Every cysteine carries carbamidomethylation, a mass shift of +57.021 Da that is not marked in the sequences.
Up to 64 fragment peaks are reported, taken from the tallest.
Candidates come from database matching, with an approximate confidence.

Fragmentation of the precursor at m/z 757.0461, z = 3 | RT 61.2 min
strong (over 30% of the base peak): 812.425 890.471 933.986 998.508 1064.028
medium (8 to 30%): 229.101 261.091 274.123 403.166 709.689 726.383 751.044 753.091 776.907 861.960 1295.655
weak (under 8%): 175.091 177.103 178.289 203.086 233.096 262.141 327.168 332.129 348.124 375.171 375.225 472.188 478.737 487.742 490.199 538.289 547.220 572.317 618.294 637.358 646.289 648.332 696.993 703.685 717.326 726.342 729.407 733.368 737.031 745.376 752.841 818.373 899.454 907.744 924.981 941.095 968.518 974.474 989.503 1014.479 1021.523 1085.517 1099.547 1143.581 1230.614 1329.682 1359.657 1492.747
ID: AAMESGVATRPIADFDVYIDK
Estimated probability: 99%
Modified residues: none
Formula: C100H157N25O33S
Theoretical neutral mass: 2268.1096 Da
Error: +3.0 ppm
Matched intensity: 88%
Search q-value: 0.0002
From protein: NADP-dependent malic enzyme (maeB, P76558)
Protein positions: 399-419
Organism: Escherichia coli
Measured neutral mass: 2268.116 Da
Stretches of unproven order: P11-I12, F15-D16, D20-K21
Fragment ions: 262.141 is y2, 375.225 is y3, 538.289 is y4, 637.358 is y5, 899.454 is y7, 1014.479 is y8, 1085.517 is y9, 1295.655 is y11, 648.332 is y11++, 726.383 is y12++, 776.907 is y13++, 812.425 is y14++, 861.960 is y15++, 890.471 is y16++, 933.986 is y17++, 998.508 is y18++, 1064.028 is y19++, 709.689 is y19+++, 1099.547 is y20++, 733.368 is y20+++, 274.123 is b3, 403.166 is b4, 490.199 is b5, 547.220 is b6, 646.289 is b7, 717.326 is b8, 818.373 is b9, 974.474 is b10, 487.742 is b10++, 924.981 is y17-H2O++, 989.503 is y18-H2O++, 472.188 is b5-H2O, 478.737 is b10-H2O++, 375.171 is a4, 618.294 is a7, 751.044 is precursor-H2O+++, 175.091 is internal AM-CO, 203.086 is internal AM, 233.096 is internal ME-CO, 261.091 is internal ME, 332.129 is internal AME, 348.124 is internal MES

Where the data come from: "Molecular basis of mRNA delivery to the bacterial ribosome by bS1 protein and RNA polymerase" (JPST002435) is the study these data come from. Sample species: Escherichia coli. Sample details: fraction: peptide SEC fraction 8. The protein sample was treated with trypsin for digestion. Acquired on Orbitrap Fusion Lumos with HCD.